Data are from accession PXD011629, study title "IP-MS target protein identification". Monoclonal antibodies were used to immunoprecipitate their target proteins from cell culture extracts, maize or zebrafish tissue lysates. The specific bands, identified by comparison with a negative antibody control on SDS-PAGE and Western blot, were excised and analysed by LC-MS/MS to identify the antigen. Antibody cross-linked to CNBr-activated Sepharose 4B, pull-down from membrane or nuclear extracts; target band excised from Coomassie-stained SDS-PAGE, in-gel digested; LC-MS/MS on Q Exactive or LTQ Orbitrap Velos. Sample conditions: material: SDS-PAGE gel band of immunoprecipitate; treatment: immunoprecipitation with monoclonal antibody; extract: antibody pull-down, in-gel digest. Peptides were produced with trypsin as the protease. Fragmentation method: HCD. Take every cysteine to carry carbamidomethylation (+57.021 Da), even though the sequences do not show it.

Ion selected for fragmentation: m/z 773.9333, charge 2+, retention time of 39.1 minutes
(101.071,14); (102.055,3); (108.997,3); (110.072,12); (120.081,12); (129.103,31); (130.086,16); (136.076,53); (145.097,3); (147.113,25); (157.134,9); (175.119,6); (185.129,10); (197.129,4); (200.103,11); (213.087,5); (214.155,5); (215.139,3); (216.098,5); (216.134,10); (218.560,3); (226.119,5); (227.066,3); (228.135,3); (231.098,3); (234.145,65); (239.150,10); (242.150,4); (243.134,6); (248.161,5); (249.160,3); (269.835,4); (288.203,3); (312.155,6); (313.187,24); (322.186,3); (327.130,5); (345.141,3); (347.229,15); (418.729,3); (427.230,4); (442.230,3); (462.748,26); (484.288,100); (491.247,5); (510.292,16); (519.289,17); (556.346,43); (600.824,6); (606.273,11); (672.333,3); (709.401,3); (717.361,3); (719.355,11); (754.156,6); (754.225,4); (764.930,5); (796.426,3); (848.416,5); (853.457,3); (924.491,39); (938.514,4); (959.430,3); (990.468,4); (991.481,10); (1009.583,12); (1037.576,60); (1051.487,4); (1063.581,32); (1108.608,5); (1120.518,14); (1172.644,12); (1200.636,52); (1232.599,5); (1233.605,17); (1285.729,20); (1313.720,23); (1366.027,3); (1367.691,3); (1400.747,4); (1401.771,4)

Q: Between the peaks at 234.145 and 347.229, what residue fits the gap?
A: Here the gap is 113.084, a match for leucine or isoleucine (L/I) with its residue mass of 113.084.

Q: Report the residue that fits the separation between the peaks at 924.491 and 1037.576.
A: Observed difference: 113.085. Matching residue: leucine or isoleucine (L/I). Residue mass: 113.084.

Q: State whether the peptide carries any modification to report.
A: No, there is none to report.

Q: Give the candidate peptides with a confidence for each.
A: VRLDPQSGALYISK 0.99

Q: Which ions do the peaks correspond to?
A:
147.113  y1
234.145  y2
347.229  y3
510.292  y4
1063.581  y10
484.288  b4
709.401  b6
796.426  b7
853.457  b8
427.230  b8++
924.491  b9
462.748  b9++
1037.576  b10
519.289  b10++
1200.636  b11
600.824  b11++
1313.720  b12
1400.747  b13
129.103  y1-H2O
130.086  y1-NH3
216.134  y2-H2O
239.150  b2-NH3
1009.583  a10
1172.644  a11
1285.729  a12
764.930  prec-H2O++
157.134  AL-CO internal
185.129  AL internal
213.087  DP internal
216.098  QS internal
226.119  PQ internal
242.150  GAL internal
101.071  immonium Q
136.076  immonium Y

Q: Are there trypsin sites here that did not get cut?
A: Number missed: 1, directly after R2.

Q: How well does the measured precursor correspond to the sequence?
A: Expected m/z 773.9330; deviation +0.4 ppm.